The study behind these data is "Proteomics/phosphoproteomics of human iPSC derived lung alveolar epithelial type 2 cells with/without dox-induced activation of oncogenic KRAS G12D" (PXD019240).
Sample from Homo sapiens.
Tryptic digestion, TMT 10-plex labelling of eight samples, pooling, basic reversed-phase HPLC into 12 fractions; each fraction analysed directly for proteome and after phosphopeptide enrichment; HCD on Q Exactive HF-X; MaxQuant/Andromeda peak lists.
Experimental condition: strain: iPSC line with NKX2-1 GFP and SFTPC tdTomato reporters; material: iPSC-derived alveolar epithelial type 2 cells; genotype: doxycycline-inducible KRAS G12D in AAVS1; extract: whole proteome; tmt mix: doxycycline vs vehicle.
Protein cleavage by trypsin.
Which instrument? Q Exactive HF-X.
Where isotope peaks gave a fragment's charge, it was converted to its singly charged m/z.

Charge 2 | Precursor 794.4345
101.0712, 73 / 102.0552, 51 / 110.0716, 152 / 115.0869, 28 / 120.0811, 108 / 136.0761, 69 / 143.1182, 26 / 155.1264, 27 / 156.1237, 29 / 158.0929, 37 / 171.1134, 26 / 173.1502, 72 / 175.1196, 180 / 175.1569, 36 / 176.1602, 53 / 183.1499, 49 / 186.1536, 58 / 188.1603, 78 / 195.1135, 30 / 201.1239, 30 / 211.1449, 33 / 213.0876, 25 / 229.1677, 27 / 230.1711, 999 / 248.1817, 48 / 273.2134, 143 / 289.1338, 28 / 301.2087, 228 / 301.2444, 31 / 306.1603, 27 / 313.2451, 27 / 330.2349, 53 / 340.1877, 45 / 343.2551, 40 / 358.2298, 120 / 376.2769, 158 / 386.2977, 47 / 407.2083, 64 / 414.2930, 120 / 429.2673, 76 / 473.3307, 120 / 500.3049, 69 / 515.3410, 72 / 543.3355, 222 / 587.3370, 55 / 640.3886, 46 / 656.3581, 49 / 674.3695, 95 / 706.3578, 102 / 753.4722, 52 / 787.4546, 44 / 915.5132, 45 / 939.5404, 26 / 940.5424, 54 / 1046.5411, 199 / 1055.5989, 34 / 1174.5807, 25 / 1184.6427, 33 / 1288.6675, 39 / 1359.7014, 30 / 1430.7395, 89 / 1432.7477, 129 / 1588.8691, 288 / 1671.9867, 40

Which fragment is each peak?
230.1711 → cleaved tag
301.2087 → b1
543.3355 → b3
175.1196 → y1
273.2134 → a1
414.2930 → b2
706.3578 → y6
515.3410 → a3
407.2083 → y3
753.4722 → b5
102.0552 → imm E
386.2977 → a2
640.3886 → b4
340.1877 → int(LEP)
158.0929 → y1-NH3
289.1338 → y2-NH3
306.1603 → y2
939.5404 → b7
1174.5807 → y10

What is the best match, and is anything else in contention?
(+229.16)-ALEPLEGLETMR
Reliability: secure, 99%
Competing matches: none

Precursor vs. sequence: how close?
The deviation from the calculated m/z of 794.4343 is +0.2 ppm.

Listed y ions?
y1, y2, y3, y6 and y10.

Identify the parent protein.
DNA-3-methyladenine glycosylase (MPG, P29372), residues 183 to 194.